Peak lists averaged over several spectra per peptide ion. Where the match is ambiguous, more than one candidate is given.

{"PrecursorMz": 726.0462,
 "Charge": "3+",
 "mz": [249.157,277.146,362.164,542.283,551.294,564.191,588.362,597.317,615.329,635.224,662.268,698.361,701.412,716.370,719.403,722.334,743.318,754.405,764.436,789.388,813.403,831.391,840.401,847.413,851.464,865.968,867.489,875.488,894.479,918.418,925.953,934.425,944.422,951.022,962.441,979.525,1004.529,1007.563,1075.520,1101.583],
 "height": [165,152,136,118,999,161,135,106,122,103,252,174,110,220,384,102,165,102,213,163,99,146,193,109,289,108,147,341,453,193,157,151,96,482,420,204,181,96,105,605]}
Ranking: {"TILASETMDIPEGVMVTVAAK": "90%"}
PTMs: none
Molecular formula: C94H162N22O32S2
Cleavages seen: 9 of 20
Order taken from the database: T1-E6, G13-V14, V16-K21
Ion assignments: y6 (588.36), y7 (719.40), y9 (875.49), y10 (1004.53), y11 (1101.58), y11^2 (551.29), b6 (615.33), b7 (716.37), b8 (847.41), b9 (962.44), b10 (1075.52), y11-18^2 (542.28), b6-18 (597.32), b7-18 (698.36), b9-18 (944.42)

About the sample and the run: Organism(s): Zea mays. Peptides were fragmented with CID.